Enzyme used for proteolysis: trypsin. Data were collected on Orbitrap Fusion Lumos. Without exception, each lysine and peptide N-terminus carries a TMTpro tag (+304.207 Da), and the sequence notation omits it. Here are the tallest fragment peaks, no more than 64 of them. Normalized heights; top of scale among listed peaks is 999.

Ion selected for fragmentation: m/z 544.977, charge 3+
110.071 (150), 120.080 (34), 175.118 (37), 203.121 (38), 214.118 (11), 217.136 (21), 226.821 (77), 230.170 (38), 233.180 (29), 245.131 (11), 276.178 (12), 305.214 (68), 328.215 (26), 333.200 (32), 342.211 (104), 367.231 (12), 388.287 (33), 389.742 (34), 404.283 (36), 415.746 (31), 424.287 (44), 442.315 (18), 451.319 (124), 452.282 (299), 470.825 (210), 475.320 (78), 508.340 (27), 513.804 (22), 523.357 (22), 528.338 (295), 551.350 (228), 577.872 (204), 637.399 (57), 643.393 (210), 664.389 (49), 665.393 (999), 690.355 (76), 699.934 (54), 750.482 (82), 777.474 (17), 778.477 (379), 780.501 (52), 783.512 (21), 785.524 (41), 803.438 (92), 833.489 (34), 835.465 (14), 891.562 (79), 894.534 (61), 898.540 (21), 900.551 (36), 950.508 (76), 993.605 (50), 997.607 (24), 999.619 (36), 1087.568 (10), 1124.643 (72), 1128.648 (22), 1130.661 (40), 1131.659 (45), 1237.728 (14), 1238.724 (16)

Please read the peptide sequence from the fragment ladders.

The precursor's neutral mass is 1631.909 Da, given m/z 544.977 and charge 3+.

Start at 19.018 (water plus a proton) and follow the y series from the C-terminus:
y1 175.118: +156.100 = R
y? 690.355: +515.237 = a stretch that the mass alone does not identify
y? 803.438: +113.083 = L/I
y? 950.508: +147.070 = F
y? 1087.568: +137.060 = H
Delta (MH+ - last y): 545.35 = perhaps L/I + Q, after taking off the terminal +304.21 (order unknown)

b fragments, read from the N-terminus, starting with one proton (1.007):
b1 404.283: +403.276 = V with the terminal +304.21
b2 475.320: +71.037 = A

Joining the ladders at b 475.320 and y 1087.568: 71.04 = A

That gives VAAHFL[515.237]R; these steps do not settle the rest. L is written for L/I.

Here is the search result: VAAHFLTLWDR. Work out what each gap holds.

The gap of 515.237 is TLWD, calculated 515.238.
The whole peptide comes to 1631.911 Da, against 1631.909 measured.

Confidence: 0.99
Peaks accounted for: 175.118: y(1) | 690.355: y(5) | 803.438: y(6) | 950.508: y(7) | 1087.568: y(8) | 404.283: b(1) | 475.320: b(2) | 342.211: b(4)²⁺ | 415.746: b(5)²⁺ | 513.804: b(7)-H2O²⁺ | 110.071: imm(H) | 120.080: imm(F) | 305.214: whole tag